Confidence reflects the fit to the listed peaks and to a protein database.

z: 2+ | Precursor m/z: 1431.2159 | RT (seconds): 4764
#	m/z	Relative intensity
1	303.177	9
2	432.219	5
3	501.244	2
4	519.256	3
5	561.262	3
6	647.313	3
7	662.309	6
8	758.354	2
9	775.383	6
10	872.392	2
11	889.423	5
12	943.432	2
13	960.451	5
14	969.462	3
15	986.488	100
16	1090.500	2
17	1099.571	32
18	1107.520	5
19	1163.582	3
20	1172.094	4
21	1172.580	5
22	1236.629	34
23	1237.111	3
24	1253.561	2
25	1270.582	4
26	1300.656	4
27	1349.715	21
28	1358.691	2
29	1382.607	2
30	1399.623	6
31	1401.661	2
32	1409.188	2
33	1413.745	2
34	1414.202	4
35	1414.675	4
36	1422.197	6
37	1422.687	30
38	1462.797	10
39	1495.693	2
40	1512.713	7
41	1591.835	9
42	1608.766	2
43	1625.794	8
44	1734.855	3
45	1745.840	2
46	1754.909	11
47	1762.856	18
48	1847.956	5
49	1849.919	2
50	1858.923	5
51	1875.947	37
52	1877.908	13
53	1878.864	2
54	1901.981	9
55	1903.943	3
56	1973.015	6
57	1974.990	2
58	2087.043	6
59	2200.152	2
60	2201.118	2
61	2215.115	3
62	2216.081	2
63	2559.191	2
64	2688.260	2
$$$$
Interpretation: FNKEQQNAFYEILHLPNLTEEQR
Certainty: confident
PTMs: none | Monoisotopic mass: 2860.4144 Da | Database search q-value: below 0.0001 | Protein's organism: Staphylococcus aureus
Fragment ions: 303.177 -> y2; 432.219 -> y3; 501.244 -> b4-H2O; 519.256 -> b4; 561.262 -> y4; 647.313 -> b5; 662.309 -> y5; 758.354 -> b6-NH3; 872.392 -> b7-NH3; 889.423 -> b7; 943.432 -> b8-NH3; 960.451 -> b8; 969.462 -> y8-NH3; 986.488 -> y8; 1090.500 -> b9-NH3; 1099.571 -> y9; 1107.520 -> b9; 1163.582 -> y19-NH3++; 1172.094 -> y19++; 1236.629 -> y10; 1253.561 -> b10-NH3; 1270.582 -> b10; 1300.656 -> y21++; 1349.715 -> y11; 1382.607 -> b11-NH3; 1399.623 -> b11; 1422.197 -> precursor-H2O++; 1422.687 -> precursor-NH3++; 1462.797 -> y12; 1495.693 -> b12-NH3; 1512.713 -> b12; 1591.835 -> y13; 1608.766 -> b13-NH3; 1625.794 -> b13; 1734.855 -> a14; 1745.840 -> b14-NH3; 1754.909 -> y14; 1762.856 -> b14; 1858.923 -> b15-NH3; 1875.947 -> b15; 1901.981 -> y15; 2087.043 -> b17; 2215.115 -> y18

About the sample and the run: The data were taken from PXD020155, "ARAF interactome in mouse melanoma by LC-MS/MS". Biological source: Mus musculus. Conditions of this sample: strain: NRAS-mutated mouse melanoma cells; material: cultured melanoma cells; medium: HAM F-12 with 10% fetal bovine serum; extract: anti-ARAF immunoprecipitation, on-bead tryptic digest. Digestion: trypsin. The instrument was Q Exactive HF-X, and the fragmentation method was HCD.